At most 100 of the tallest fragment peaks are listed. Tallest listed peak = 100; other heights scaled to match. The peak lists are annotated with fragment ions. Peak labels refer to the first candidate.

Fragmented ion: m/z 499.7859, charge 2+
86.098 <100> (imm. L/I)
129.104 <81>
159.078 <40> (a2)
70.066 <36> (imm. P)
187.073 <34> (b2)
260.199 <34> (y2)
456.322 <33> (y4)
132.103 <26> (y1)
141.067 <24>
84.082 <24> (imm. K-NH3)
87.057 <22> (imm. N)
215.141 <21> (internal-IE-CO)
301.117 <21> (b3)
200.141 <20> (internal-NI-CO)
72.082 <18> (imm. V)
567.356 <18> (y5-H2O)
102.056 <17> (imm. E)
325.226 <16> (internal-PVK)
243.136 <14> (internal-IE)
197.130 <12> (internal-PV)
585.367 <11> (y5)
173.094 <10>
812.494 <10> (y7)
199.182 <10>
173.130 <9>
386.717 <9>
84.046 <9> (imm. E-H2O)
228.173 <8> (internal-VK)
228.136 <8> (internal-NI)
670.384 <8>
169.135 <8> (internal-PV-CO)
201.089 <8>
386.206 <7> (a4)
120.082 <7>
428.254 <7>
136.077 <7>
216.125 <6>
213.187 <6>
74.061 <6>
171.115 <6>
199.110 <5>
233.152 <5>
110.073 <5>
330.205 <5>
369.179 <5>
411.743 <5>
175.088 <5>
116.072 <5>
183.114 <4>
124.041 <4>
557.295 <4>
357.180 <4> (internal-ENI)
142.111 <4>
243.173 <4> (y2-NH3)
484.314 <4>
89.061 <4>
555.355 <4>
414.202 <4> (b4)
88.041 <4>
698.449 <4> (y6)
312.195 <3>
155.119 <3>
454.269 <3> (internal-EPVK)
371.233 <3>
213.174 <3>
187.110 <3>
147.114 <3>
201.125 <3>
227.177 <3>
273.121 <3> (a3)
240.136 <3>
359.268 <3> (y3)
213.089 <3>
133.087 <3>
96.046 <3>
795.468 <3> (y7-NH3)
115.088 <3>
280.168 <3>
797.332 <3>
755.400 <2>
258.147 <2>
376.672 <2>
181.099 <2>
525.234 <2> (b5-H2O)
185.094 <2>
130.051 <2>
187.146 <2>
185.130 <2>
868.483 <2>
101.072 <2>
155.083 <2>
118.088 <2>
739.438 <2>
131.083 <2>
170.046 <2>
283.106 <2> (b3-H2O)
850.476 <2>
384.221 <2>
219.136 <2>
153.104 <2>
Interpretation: GENIEPVKI, very high, 99%
Calculated mass: 997.5444 Da
Mass error: +12.8 ppm
Matched intensity: 62%
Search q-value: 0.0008
Protein: PMS1 protein homolog 1 (PMS1, P54277)
Residues: 509-517
Stretches of unproven order: G1-E2

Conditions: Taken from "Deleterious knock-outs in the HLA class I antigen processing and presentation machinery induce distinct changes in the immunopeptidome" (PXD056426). Derived from Homo sapiens. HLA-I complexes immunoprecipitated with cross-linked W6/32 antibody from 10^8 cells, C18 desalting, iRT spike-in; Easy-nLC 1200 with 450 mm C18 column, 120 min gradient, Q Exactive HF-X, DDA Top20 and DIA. Sample conditions: strain: HAP1; material: cultured cells; extract: HLA class I immunopeptides (W6/32 immunoprecipitation). Sample preparation did not include digestion with a protease. Ions fragmented via HCD.